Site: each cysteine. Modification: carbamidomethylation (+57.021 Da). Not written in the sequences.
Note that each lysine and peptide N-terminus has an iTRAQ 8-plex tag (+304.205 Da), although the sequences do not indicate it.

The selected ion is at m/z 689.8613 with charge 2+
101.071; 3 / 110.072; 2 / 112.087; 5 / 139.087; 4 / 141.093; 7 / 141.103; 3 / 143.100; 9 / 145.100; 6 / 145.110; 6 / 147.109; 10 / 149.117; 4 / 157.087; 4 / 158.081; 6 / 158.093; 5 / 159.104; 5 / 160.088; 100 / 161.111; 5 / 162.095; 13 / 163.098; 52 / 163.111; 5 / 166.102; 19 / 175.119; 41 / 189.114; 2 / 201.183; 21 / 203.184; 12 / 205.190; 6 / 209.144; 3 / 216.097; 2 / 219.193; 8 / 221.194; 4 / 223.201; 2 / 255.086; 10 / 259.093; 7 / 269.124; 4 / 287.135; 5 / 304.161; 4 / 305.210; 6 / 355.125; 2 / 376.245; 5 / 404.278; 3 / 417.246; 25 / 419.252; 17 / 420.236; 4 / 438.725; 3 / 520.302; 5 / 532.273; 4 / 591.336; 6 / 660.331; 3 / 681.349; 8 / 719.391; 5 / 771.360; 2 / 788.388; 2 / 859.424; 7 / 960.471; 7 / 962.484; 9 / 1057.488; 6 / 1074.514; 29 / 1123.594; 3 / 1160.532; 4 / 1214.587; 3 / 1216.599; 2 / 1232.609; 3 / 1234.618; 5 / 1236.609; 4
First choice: NTAQQDLQ[+0.9840]R (confident, 99%)
Modifications: deamidation on Q8
Molecular formula: C49[13C]7H95N18[15N]O21
Theoretical neutral mass: 1377.7155 Da
Precursor error: -5.4 ppm
Bonds covered: 8 of 8
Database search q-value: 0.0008
From protein: Chloroplastic outer envelope membrane protein homolog (MAE_39210, B0JQ19)
Position in protein: 255-263
Observed mass: 1377.708 Da
Stretches of unproven order: none
Peaks accounted for: 101.07 = Q immonium, 112.09 = R-NH3 immonium, 158.09 = y1-NH3, 175.12 = y1, 287.14 = y2-NH3, 304.16 = y2, 305.21 = cleaved tag, 417.25 = y3, 419.25 = b1, 520.30 = b2, 532.27 = y4, 591.34 = b3, 660.33 = y5, 681.35 = prec-NH3(2+), 719.39 = b4, 771.36 = y6-NH3, 788.39 = y6, 859.42 = y7, 960.47 = y8, 962.48 = b6

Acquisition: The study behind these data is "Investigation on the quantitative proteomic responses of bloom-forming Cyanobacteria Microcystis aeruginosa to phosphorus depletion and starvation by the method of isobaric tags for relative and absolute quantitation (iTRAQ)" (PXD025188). organism=Microcystis aeruginosa. Sample details: strain: FACHB-905; material: cells; medium: BG-11 with varied phosphorus; time: 7 days; mixed conditions: phosphorus 5.4 mg/L (2 replicates), 0.054 mg/L (3 replicates), 0 mg/L (3 replicates); fraction: SCX fraction 6. Protein cleavage by trypsin. Acquired on Q Exactive HF with HCD.